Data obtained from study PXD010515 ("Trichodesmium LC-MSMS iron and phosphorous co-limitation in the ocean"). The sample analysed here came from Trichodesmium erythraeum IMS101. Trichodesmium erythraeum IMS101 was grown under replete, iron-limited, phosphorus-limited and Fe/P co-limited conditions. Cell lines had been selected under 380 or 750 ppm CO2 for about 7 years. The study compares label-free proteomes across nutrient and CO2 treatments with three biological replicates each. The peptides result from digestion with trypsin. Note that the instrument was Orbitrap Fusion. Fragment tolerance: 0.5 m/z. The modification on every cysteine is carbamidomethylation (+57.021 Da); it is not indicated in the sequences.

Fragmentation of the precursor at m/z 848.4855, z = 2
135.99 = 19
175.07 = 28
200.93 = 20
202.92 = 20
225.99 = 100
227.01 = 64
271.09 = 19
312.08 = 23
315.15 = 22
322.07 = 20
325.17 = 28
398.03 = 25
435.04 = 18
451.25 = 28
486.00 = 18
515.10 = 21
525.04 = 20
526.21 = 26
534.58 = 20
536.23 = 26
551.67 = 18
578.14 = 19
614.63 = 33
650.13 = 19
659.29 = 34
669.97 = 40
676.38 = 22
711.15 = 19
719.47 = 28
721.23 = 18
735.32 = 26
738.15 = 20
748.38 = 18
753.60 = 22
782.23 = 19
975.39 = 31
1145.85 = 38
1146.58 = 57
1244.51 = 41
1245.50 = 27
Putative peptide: IIPQVGIGNLLNWMK (fairly confident, 90%)
Modifications: none | Molecular formula: C79H130N20O19S | Calculated monoisotopic mass: 1694.9542 Da | Explained intensity: 20% | Backbone bonds with an ion: 5 of 14 | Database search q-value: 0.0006 | Organism: Trichodesmium erythraeum | Observed mass: 1694.956 Da
Peak assignments:
135.99 = 19 n/a
175.07 = 28 n/a
200.93 = 20 n/a
202.92 = 20 n/a
225.99 = 100 n/a
227.01 = 64 n/a
271.09 = 19 n/a
312.08 = 23 n/a
315.15 = 22 n/a
322.07 = 20 n/a
325.17 = 28 n/a
398.03 = 25 n/a
435.04 = 18 b4-17
451.25 = 28 n/a
486.00 = 18 n/a
515.10 = 21 n/a
525.04 = 20 n/a
526.21 = 26 n/a
534.58 = 20 n/a
536.23 = 26 n/a
551.67 = 18 n/a
578.14 = 19 y4
614.63 = 33 n/a
650.13 = 19 n/a
659.29 = 34 n/a
669.97 = 40 n/a
676.38 = 22 n/a
711.15 = 19 n/a
719.47 = 28 n/a
721.23 = 18 b7
735.32 = 26 y13^2
738.15 = 20 n/a
748.38 = 18 n/a
753.60 = 22 n/a
782.23 = 19 n/a
975.39 = 31 y8
1145.85 = 38 y10
1146.58 = 57 n/a
1244.51 = 41 y11
1245.50 = 27 y11 isotope